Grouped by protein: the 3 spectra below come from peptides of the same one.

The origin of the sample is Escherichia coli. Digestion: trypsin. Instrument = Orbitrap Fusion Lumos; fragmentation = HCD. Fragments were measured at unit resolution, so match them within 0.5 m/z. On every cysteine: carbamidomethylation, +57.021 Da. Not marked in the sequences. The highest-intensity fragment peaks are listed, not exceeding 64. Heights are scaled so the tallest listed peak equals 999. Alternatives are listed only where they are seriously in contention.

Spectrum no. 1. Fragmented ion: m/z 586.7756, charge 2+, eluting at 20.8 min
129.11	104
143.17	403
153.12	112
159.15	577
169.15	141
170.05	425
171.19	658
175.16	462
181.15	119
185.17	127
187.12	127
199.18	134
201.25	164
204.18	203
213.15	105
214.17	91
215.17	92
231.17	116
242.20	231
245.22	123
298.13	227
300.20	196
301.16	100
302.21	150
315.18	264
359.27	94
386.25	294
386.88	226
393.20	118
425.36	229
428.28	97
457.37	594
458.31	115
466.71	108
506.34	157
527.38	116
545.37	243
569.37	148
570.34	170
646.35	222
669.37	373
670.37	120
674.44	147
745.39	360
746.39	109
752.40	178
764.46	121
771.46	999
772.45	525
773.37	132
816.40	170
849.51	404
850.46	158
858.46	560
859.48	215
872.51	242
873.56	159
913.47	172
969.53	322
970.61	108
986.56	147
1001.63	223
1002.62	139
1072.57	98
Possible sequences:
1) ASTPM[+15.9949]YLMSR (confidence 99%)
Assignments: 175.16: y1; 393.20: y3; 506.34: y4; 669.37: y5; 816.40: y6; 913.47: y7; 457.37: y7²⁺; 159.15: b2; 242.20: b3-H2O; 670.37: y5 isotope

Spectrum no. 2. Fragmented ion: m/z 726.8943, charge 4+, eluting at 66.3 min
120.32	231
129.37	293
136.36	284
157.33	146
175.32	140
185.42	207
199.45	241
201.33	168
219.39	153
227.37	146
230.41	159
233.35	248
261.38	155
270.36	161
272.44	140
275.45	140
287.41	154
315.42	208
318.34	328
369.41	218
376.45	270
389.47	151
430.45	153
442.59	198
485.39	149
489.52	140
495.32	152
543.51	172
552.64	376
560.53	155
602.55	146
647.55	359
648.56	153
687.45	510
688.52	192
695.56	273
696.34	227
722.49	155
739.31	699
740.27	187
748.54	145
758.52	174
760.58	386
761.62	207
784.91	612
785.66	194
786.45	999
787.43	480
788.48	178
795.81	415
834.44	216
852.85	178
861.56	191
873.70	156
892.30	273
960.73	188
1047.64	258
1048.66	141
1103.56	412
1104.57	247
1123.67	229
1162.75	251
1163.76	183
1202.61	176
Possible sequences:
1) SHLM[+15.9949]SDVPYGVLLSGGLDSSIISAITKK (confidence 99%)
Assignments: 376.45: y3; 489.52: y4; 560.53: y5; 647.55: y6; 760.58: y7; 873.70: y8; 960.73: y9; 1047.64: y10; 1162.75: y11; 695.56: y14²⁺; 739.31: y15²⁺; 795.81: y16²⁺; 485.39: b4; 687.45: b6; 786.45: b7; 1103.56: b10; 552.64: b10²⁺; 1202.61: b11; 758.52: b14²⁺; 722.49: precursor-H2O⁴⁺; 648.56: y6 isotope; 688.52: b6 isotope; 761.62: y7 isotope; 787.43: b7 isotope; 1048.66: y10 isotope; 1104.57: b10 isotope; 1163.76: y11 isotope

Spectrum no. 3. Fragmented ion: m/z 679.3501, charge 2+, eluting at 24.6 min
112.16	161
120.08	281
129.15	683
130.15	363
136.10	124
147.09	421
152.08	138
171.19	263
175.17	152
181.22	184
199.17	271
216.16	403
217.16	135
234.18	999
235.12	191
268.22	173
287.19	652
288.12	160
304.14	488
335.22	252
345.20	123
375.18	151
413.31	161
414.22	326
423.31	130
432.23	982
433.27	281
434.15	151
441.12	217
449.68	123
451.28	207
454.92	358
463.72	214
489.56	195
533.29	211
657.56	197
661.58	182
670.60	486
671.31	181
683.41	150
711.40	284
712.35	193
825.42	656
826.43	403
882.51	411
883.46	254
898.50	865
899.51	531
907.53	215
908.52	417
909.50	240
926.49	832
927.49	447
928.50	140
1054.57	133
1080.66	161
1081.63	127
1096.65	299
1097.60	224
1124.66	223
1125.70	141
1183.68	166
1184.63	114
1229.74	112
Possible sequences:
1) FRFPYNTPTSK (confidence 99%)
Assignments: 147.09: y1; 234.18: y2; 335.22: y3; 432.23: y4; 533.29: y5; 907.53: y8; 1054.57: y9; 304.14: b2; 451.28: b3; 711.40: b5; 825.42: b6; 413.31: b6²⁺; 926.49: b7; 463.72: b7²⁺; 1124.66: b9; 129.15: y1-H2O; 216.16: y2-H2O; 414.22: y4-H2O; 287.19: b2-NH3; 908.52: b7-H2O; 423.31: a3; 683.41: a5; 670.60: precursor-H2O²⁺; 136.10: imm Y; 826.43: b6 isotope; 909.50: b7-H2O isotope; 927.49: b7 isotope; 1125.70: b9 isotope

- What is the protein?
  Asparagine synthetase B [glutamine-hydrolyzing] (asnB, P22106).

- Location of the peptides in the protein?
  SHLMSDVPYGVLLSGGLDSSIISAITKK (222-249), ASTPMYLMSR (326-335), FRFPYNTPTSK (483-493).

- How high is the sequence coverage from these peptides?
  49 of the 554 residues, or 9%.